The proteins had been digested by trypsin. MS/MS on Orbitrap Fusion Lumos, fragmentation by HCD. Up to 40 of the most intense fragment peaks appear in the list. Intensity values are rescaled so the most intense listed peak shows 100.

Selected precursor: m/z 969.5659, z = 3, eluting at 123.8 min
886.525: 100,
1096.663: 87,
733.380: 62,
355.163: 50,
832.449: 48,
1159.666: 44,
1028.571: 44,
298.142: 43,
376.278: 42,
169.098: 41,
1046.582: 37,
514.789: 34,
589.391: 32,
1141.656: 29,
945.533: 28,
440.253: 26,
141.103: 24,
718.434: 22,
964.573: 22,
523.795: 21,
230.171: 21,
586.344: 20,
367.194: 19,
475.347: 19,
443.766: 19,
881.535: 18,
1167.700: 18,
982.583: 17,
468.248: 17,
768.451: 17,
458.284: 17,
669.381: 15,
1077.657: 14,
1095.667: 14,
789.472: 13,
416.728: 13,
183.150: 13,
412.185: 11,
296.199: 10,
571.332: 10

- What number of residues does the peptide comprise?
  The peptide is 24 residues long.

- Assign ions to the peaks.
  141.10 internal PA-CO; 169.10 internal PA; 230.17 cleaved tag; 298.14 internal PAE; 355.16 internal PAEG; 376.28 y(1); 412.19 internal PAEN; 443.77 y(6)^2+; 458.28 b(2); 468.25 internal PAEGL; 475.35 y(2); 586.34 b(4); 589.39 y(3); 669.38 b(5)-CH4SO; 718.43 y(4); 733.38 b(5); 768.45 b(6)-CH4SO; 789.47 y(5); 832.45 b(6); 881.54 b(7)-CH4SO; 886.53 y(6); 945.53 b(7); 982.58 y(7)-NH3; 1028.57 b(8)-H2O; 1046.58 b(8); 1095.67 b(9)-CH4SO; 1096.66 y(8); 1141.66 b(9)-H2O; 1159.67 b(9); 1167.70 y(9)

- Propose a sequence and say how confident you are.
  1) (tmt)-LDAGM(ox)VLTLPAEGLLAPLPAENVK(tmt) [99%]

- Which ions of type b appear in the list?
  b2, b4, b5, b6, b7, b8 and b9.

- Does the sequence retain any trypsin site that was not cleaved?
  Missed cleavages: none.